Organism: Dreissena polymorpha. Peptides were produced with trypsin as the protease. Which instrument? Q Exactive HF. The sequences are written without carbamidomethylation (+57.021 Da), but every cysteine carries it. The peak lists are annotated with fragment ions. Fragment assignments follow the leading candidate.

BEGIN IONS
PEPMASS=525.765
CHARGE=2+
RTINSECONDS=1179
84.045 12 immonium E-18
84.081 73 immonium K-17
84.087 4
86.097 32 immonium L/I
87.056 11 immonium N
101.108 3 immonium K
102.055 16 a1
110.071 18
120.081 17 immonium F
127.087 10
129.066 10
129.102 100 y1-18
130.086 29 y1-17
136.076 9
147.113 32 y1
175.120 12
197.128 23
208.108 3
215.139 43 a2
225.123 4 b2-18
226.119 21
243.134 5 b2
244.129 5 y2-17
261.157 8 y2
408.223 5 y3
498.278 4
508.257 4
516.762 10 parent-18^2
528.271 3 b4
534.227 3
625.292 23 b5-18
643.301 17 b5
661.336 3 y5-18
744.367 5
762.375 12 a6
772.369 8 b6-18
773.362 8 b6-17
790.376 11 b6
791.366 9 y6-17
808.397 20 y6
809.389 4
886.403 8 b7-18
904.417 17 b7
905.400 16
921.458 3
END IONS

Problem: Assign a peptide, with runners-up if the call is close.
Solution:
* EIERDFNK [secure]